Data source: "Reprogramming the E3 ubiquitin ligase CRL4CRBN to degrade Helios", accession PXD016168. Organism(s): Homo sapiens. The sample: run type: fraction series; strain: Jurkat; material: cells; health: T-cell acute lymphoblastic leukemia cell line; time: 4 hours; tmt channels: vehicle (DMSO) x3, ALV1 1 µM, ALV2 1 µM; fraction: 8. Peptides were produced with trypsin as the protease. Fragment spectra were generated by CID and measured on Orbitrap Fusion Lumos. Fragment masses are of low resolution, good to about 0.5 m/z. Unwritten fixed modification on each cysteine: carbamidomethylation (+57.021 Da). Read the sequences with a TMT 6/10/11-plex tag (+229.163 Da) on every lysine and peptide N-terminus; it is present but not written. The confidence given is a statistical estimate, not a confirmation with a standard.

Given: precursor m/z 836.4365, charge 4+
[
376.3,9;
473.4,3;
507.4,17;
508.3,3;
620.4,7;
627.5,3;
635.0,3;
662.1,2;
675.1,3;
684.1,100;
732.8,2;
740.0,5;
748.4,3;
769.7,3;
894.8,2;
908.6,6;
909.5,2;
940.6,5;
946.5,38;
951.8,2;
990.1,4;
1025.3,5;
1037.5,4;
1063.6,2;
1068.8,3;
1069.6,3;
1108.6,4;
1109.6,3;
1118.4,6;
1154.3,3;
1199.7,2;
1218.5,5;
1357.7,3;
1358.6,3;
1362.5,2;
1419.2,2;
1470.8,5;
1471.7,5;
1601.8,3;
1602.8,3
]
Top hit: ERPEAPDQTLPPLNNFSVAECQLMK
Conf.: 99%
Modified residues: only the fixed ones
Formula: C140[13C]8H238N36[15N]2O45S2
Share of listed intensity explained: 63%
Cleavages seen: 13 of 24
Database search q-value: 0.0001
Protein: RAC-beta serine/threonine-protein kinase (AKT2, P31751)
Location: 40-64
Taxon: Homo sapiens
Observed mass: 3341.717 Da
Ion assignments: 684.1 b10 2+, 507.4 y2, 376.3 y1, 620.4 y3, 1118.4 b18 2+, 908.6 y5, 1025.3 b16 2+, 940.6 y14 2+, 1108.6 y7, 1037.5 y6, 508.3 y2 iso1, 1068.8 b17 2+, 748.4 y4, 627.5 b9 2+, 1109.6 y7 iso1, 909.5 b6, 1419.2 b23 2+